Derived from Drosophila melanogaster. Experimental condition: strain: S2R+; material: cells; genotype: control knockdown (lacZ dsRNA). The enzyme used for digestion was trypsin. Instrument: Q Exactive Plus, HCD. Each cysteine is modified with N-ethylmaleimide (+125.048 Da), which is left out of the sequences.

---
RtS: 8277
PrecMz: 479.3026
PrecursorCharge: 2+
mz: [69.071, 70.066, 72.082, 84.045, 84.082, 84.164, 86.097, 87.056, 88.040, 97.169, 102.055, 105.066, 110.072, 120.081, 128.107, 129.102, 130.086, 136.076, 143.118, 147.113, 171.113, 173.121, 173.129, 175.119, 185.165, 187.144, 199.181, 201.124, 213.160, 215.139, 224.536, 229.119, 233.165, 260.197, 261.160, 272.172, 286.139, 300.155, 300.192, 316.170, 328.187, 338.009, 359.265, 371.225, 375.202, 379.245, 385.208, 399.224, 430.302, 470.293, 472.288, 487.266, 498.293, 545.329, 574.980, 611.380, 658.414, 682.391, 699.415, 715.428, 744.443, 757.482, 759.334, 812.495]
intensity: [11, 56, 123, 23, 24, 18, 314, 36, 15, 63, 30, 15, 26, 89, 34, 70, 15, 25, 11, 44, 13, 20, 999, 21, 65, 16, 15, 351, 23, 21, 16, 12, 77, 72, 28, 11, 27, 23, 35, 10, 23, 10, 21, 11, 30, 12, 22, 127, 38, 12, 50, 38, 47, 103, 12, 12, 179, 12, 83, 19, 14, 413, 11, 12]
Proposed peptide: SIVIDAVLK
Confidence in the match: 99%
Modifications: none | Molecular formula: C44H80N10O13 | Calculated monoisotopic mass: 956.5906 Da | Precursor mass error: +0.0 ppm | Explained intensity: 75% | Backbone bonds with an ion: 7 of 8 | Organism: Drosophila melanogaster | Neutral mass: 956.591 Da
Peak identities:
72.08,imm V
84.08,imm K-NH3
86.10,imm L/I
88.04,imm D
129.10,y1-H2O
130.09,y1-NH3
143.12,int(AV-CO)
147.11,y1
171.11,int(AV)
173.13,a2
185.17,int(IV-CO)
201.12,b2
213.16,int(IV)
229.12,int(ID)
260.20,y2
286.14,int(DAV)
300.16,int(IDA)
300.19,b3
328.19,int(VID)
359.27,y3
379.25,y7++
399.22,int(VIDA)
430.30,y4
470.29,precursor-H2O++
545.33,y5
658.41,y6
757.48,y7
Probable second peptide in the scan: FLNITVPR (2+), giving y1 175.12, b2 261.16, y2 272.17, b3 375.20, y4 472.29, y6 699.42, y7 812.50